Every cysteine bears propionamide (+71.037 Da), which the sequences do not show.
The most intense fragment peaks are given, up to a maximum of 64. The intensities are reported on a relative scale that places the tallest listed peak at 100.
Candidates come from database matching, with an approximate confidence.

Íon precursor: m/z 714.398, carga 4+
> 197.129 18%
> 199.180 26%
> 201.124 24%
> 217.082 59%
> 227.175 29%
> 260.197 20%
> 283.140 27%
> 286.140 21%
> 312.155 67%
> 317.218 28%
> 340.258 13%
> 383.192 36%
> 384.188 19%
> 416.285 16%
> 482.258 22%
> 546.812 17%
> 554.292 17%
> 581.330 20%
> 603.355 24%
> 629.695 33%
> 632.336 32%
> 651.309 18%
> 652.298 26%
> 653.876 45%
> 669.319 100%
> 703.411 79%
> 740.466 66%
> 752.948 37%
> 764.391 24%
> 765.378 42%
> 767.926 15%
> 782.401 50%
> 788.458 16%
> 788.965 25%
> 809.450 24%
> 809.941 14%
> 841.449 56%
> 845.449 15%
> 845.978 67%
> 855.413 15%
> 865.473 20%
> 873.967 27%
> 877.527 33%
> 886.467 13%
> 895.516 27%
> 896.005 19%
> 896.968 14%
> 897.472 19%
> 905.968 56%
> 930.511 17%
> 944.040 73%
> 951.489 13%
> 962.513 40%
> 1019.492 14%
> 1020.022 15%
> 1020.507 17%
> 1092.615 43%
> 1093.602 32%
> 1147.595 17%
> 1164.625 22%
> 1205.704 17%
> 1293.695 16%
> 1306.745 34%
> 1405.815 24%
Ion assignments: 703.411 y13 2+ | 944.040 y18 2+ | 312.155 int. PVD | 845.978 y16 2+ | 740.466 y7 | 653.876 y12 2+ | 1092.615 y10 | 752.948 y14 2+ | 383.192 int. PVDA | 1306.745 y12 | 877.527 y8 | 629.695 y18 3+ | 317.218 y3 | 283.140 int. PAN | 895.516 y17 2+ | 788.965 y15 2+ 13C | 603.355 y11 2+ | 1405.815 y13 | 1164.625 b12 | 482.258 int. PVDAV | 286.140 int. GLD | 260.197 y2 | 581.330 int. PVDAVV | 384.188 int. PANT | 1205.704 y11 | 554.292 int. PANTGL | 546.812 y10 2+ | 1147.595 b12-NH3 | 788.458 y15 2+ | 416.285 y4 | 855.413 b9 | 951.489 b10-NH3
Best hit: SVPANTGLDLPVDAVVTLSQHPNIVGIK (confident)
Formula: C127H212N34O40
Theoretical neutral mass: 2853.5600 Da
Backbone bonds with an ion: 15 of 27
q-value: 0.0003
Taxon: Bos taurus
Termini: one end was not made by the enzyme
Residues the ladder does not order: S1-D9, S19-Q20, P22-I24, I27-K28

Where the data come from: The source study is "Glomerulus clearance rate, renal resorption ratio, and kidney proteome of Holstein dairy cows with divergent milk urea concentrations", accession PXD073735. The sample was sourced from Bos taurus. Conditions of this sample: strain: German Holstein; material: kidney cortex and medulla; medium: total mixed ration, 15% crude protein. The peptides come from proteins digested with trypsin. Spectra were acquired on Q Exactive HF.